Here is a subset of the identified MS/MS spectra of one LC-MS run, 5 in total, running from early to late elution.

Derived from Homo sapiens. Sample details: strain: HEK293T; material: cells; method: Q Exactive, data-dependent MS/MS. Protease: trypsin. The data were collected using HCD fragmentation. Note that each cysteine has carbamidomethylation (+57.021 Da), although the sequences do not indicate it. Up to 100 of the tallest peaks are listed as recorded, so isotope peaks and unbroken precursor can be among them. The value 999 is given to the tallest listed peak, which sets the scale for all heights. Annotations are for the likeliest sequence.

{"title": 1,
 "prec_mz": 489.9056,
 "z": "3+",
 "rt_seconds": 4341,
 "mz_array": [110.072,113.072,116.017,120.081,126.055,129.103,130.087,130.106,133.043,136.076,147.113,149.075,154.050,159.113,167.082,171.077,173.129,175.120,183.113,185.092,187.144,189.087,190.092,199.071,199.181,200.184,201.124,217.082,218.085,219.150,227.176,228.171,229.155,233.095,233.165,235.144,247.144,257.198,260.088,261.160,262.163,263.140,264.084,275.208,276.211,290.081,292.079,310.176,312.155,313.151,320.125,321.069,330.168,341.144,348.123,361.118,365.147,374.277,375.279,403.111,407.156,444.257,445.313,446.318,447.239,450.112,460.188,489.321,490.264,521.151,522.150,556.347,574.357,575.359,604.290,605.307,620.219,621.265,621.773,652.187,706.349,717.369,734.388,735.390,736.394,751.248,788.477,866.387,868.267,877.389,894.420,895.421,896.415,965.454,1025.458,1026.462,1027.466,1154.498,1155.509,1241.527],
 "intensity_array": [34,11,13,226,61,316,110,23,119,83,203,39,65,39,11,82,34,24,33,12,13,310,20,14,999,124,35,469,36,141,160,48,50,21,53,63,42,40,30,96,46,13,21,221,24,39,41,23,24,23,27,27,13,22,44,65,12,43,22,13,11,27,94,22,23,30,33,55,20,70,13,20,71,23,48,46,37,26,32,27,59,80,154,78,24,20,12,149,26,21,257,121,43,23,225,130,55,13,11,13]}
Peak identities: 199.181 a2, 217.082 internal SE, 129.103 y1-H2O, 189.087 internal SE-CO, 894.420 y7, 1025.458 y8, 275.208 y2, 147.113 y1, 227.176 b2, 734.388 y6, 1026.462 y8 isotope, 200.184 a2 isotope, 895.421 y7 isotope, 133.043 C(cam) immonium, 130.087 y1-NH3, 445.313 y4, 735.390 y6 isotope, 574.357 y5, 521.151 internal CCEA, 361.118 internal CEA, 1027.466 y8 2nd isotope, 228.171 internal VK, 348.123 internal SEM, 374.277 y3, 292.079 internal MC, 257.198 y2-H2O, 290.081 internal CE, 218.085 internal SE isotope, 201.124 internal IS, 173.129 internal IS-CO, 460.188 internal CEAV, 183.113 internal IS-H2O, 450.112 internal CCE, 321.069 internal CC, 621.265 y10 2+, 276.211 y2 isotope, 312.155 internal ISE-H2O, 736.394 y6 2nd isotope, 130.106 y1-H2O isotope, 575.359 y5 isotope, 375.279 y3 isotope, 446.318 y4 isotope, 877.389 y7-NH3, 264.084 internal MC-CO, 556.347 y5-H2O, 190.092 internal SE-CO isotope, 199.071 internal SE-H2O, 1154.498 y9, 330.168 internal ISE, 1241.527 y10, 522.150 internal CCEA isotope, 1155.509 y9 isotope
Possible identities:
#1 LISEMCCEAVKK 99%
Protein match: Nucleolar complex protein 3 homolog (NOC3L, Q8WTT2)
Location: 376-387

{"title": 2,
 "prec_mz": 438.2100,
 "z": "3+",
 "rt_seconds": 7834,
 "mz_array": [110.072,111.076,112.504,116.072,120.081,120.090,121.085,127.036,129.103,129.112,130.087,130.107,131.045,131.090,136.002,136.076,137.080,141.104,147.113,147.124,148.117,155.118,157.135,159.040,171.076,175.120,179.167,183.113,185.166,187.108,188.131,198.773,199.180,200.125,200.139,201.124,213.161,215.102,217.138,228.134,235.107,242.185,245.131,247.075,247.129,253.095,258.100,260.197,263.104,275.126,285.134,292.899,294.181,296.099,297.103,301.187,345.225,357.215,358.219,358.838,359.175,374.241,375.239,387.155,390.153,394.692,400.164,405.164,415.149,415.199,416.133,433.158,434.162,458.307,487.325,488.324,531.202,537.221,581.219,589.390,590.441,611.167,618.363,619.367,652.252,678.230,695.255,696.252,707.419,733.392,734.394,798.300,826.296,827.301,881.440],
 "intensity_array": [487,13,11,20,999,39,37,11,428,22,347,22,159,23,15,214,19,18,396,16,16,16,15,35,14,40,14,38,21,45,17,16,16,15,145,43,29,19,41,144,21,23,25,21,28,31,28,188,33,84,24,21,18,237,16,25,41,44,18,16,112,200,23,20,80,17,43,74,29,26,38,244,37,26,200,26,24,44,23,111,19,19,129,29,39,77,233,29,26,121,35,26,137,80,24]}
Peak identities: 120.081 F immonium, 110.072 H immonium, 129.103 y1-H2O, 147.113 y1, 130.087 y1-NH3, 433.158 b3, 296.099 b2, 695.255 b5, 487.325 y4, 374.241 y3, 260.197 y2, 131.045 a1, 200.139 internal IN-CO, 228.134 internal IN, 826.296 b6, 618.363 y5, 733.392 y6, 359.175 internal MIN, 275.126 internal HH, 827.301 b6 isotope, 405.164 a3, 537.221 internal HHFD, 357.215 y3-NH3, 400.164 internal HFD, 217.138 internal MI-CO, 434.162 b3 isotope, 121.085 F immonium isotope, 734.394 y6 isotope, 159.040 b1, 263.104 internal FD, 619.367 y5 isotope, 415.149 b3-H2O, 247.129 internal HH-CO, 488.324 y4 isotope, 798.300 a6, 245.131 internal MI, 531.202 internal HFDM, 285.134 internal HF, 131.090 y1-NH3 isotope, 242.185 y2-H2O, 130.107 y1-H2O isotope, 247.075 internal DM, 235.107 internal FD-CO, 358.219 y3-NH3 isotope, 297.103 b2 isotope, 148.117 y1 isotope, 111.076 H immonium isotope
Possible identities:
#1 [+43.0058]-DHHFDMINIK 99%
Protein match: NADH dehydrogenase [ubiquinone] 1 alpha subcomplex assembly factor 4 (NDUFAF4, Q9P032)
Location: 98-107

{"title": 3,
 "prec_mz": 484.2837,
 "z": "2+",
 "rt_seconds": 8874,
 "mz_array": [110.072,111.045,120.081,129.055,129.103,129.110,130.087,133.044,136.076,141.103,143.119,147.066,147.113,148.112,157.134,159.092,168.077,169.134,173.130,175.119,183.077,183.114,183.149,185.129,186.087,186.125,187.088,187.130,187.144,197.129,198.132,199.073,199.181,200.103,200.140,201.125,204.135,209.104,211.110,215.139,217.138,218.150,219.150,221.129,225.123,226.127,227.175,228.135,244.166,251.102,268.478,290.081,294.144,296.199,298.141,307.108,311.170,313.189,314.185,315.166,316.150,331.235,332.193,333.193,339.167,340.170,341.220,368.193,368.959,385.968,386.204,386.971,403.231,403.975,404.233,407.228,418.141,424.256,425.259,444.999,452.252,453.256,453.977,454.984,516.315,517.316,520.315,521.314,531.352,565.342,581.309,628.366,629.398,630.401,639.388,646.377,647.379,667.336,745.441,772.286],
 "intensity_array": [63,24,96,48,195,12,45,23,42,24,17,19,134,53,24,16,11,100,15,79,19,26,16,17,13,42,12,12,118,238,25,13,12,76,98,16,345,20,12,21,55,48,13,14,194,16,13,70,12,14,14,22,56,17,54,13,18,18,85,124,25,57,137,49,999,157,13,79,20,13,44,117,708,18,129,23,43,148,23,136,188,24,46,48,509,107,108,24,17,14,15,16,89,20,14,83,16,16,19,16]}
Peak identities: 339.167 b3, 403.231 y4, 516.315 y5, 204.135 y2, 197.129 a2, 129.103 y1-H2O, 225.123 b2, 452.252 b4, 340.170 b3 isotope, 424.256 a4, 332.193 y3, 147.113 y1, 404.233 y4 isotope, 315.166 y3-NH3, 517.316 y5 isotope, 200.140 internal LN-CO, 629.398 y6, 314.185 y3-H2O, 200.103 internal AQ, 228.135 internal LN, 333.193 y3 isotope, 130.087 y1-NH3, 386.204 y4-NH3, 186.125 y2-H2O, 198.132 a2 isotope, 453.256 b4 isotope, 157.134 internal IA-CO, 425.259 a4 isotope, 630.401 y6 isotope, 311.170 a3, 313.189 internal IAQ, 185.129 internal IA, 226.127 b2 isotope, 186.087 internal QG, 227.175 internal LI, 341.220 internal LNL, 187.130 y2-H2O isotope, 199.181 internal LI-CO
Possible identities:
#1 [-17.0265]-QLNLIAQGK 99%
Protein match: DNA topoisomerase 3-beta-1 (TOP3B, O95985)
Location: 567-575

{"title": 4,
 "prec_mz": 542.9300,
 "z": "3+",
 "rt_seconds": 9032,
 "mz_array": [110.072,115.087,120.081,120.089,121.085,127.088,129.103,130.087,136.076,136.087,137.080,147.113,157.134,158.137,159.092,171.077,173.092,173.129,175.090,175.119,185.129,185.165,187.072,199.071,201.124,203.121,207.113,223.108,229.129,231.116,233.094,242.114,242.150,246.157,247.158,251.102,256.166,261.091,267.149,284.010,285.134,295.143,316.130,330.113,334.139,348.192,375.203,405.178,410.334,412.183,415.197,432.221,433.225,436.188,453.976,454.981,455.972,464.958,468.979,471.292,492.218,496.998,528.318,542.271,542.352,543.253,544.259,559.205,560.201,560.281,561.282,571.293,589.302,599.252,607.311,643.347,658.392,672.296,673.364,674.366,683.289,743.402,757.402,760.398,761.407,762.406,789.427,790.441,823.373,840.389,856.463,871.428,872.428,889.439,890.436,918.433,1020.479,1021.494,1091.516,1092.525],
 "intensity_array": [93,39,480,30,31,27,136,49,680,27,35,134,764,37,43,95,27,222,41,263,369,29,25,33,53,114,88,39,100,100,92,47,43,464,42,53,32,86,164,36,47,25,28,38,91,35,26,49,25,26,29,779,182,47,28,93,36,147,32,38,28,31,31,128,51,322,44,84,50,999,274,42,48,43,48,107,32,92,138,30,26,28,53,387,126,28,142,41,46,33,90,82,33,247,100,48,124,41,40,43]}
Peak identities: 560.281 y5, 432.221 y4, 157.134 a2, 136.076 Y immonium, 246.157 y2, 760.398 y7, 185.129 b2, 561.282 y5 isotope, 175.119 y1, 889.439 y8, 173.129 internal SI-CO, 433.225 y4 isotope, 673.364 y6, 761.407 y7 isotope, 1020.479 y9, 229.129 y2-NH3, 890.436 y8 isotope, 233.094 internal ME-CO, 261.091 internal ME, 871.428 y8-H2O, 201.124 internal SI, 251.102 internal YS, 607.311 b6, 589.302 b6-H2O, 242.150 internal IQ, 1092.525 y10 isotope, 247.158 y2 isotope, 1091.516 y10, 223.108 internal YS-CO, 158.137 a2 isotope, 137.080 Y immonium isotope, 348.192 b3, 872.428 y8-H2O isotope, 674.366 y6 isotope, 415.197 y4-NH3, 762.406 y7 2nd isotope, 173.092 internal TA, 375.203 y3, 187.072 internal GE
Possible identities:
#1 ALYSTAMESIQGEAR 99%

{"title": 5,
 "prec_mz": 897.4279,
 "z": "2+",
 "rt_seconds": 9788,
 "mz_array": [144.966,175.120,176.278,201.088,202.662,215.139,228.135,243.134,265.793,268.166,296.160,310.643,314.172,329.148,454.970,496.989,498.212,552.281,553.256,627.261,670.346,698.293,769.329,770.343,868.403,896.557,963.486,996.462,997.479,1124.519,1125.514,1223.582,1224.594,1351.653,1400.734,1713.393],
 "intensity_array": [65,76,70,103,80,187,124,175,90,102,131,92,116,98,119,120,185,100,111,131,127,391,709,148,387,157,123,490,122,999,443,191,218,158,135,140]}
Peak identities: 1124.519 y9, 769.329 y6, 996.462 y8, 1125.514 y9 isotope, 698.293 y5, 868.403 y7, 1224.594 y10 isotope, 1223.582 y10, 215.139 a2, 498.212 y3, 243.134 b2, 1351.653 y11, 296.160 b3-H2O, 627.261 y4, 670.346 b6, 228.135 internal QV, 314.172 b3, 553.256 b5-H2O, 201.088 internal AQ[+0.9840], 329.148 internal AQ[+0.9840]Q, 175.120 y1
Possible identities:
#1 ELAQ[+0.9840]QVQQVAAEYCR 95%
Protein match: Probable ATP-dependent RNA helicase DDX5 (DDX5, P17844)
Location: 178-192